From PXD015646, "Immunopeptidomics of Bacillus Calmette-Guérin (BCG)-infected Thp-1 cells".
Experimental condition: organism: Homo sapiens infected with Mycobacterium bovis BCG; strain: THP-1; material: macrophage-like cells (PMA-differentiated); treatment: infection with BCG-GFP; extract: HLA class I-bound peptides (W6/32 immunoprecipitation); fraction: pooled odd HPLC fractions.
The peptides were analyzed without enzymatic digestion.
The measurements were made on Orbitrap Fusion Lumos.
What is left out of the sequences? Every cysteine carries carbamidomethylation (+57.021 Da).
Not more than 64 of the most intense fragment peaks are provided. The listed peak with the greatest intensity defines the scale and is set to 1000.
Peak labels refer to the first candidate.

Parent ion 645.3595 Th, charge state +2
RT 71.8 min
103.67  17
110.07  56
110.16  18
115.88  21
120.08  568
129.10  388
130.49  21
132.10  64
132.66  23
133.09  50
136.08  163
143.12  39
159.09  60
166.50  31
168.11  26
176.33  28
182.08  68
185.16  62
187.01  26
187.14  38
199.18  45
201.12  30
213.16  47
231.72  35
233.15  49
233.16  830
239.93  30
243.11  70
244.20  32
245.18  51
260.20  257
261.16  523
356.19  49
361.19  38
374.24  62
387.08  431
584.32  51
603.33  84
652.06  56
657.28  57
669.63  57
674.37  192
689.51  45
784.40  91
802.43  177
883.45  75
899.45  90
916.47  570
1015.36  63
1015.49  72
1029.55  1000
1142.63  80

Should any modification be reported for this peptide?
No, nothing to report.

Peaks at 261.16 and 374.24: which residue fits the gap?
The gap equals 113.08 and corresponds to leucine or isoleucine (L/I), which has a residue mass of 113.08.

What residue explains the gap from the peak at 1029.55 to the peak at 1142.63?
With a residue mass of 113.08, leucine or isoleucine (L/I) matches the gap of 113.08.

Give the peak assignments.
132.10 [y1 +L], 260.20 [y2 +K], 603.33 [y5 +DEV], 674.37 [y6 +A], 802.43 [y7 +Q], 916.47 [y8 +N], 1029.55 [y9 +L], 1142.63 [y10 +L], 261.16 [b2 +FL], 374.24 [b3 +L], 899.45 [y8-NH3], 784.40 [b7-H2O], 233.16 [a2], 243.11 [int(NQ)], 356.19 [int(LNQ)], 120.08 [F immonium]

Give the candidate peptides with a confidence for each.
FLLNQADEVKL (0.99)